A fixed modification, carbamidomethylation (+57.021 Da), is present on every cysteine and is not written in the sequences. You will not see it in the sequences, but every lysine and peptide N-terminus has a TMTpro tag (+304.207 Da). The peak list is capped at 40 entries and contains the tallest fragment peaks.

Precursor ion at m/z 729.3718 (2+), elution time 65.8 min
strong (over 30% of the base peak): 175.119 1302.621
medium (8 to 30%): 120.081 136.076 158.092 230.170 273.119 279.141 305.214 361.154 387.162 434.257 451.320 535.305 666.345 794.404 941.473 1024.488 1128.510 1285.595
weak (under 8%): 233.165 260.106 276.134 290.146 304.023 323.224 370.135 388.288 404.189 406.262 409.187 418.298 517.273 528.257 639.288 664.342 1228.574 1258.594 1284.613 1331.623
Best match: ETMQFLNDR
How sure: very high
Runners-up: none found
Mods: only the fixed ones
Molecular formula: C56[13C]7H101N15[15N]2O20S
Calculated monoisotopic mass: 1456.7305 Da
Mass error: -1.0 ppm
Bonds covered: 8 of 8
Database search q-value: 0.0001
Observed mass: 1456.729 Da
Peak assignments: {"175.119": "y1", "290.146": "y2", "404.189": "y3", "517.273": "y4", "664.342": "y5", "1024.488": "y8", "434.257": "b1", "535.305": "b2", "666.345": "b3", "794.404": "b4", "941.473": "b5", "158.092": "y1-NH3", "273.119": "y2-NH3", "387.162": "y3-NH3", "406.262": "a1", "260.106": "internal MQ", "276.134": "internal QF", "361.154": "internal TMQ", "120.081": "imm F", "305.214": "tag ion"}

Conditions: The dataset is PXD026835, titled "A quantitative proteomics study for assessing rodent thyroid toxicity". The sample was taken from Rattus norvegicus. Sample details: strain: Wistar (RjHan:WI), male; material: liver; fraction: 2. Proteolysis: trypsin. Note that the data were acquired on Q Exactive HF with HCD fragmentation.